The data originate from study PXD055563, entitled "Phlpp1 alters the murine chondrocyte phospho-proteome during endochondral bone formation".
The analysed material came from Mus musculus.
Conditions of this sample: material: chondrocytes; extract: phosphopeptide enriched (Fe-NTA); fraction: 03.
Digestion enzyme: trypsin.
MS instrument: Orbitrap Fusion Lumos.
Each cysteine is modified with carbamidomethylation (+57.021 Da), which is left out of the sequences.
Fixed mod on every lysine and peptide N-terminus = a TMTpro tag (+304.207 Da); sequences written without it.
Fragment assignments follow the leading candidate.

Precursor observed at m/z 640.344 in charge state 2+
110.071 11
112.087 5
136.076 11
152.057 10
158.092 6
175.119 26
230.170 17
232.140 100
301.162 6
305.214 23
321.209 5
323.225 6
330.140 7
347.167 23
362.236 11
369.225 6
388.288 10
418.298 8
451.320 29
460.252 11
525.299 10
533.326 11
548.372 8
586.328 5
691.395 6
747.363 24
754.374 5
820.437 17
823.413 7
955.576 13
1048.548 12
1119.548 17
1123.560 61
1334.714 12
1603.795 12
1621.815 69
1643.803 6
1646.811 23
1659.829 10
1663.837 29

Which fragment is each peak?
[(232.140, "y2"), (175.119, "y1"), (747.363, "y7"), (305.214, "tag ion"), (347.167, "y3"), (820.437, "b5"), (1048.548, "b7"), (533.326, "b2"), (460.252, "y4"), (418.298, "b1"), (330.140, "y3-NH3"), (158.092, "y1-NH3"), (691.395, "b4"), (112.087, "imm R-NH3")]

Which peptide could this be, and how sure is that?
  LDGTEIN[Deamidated]GR - 99%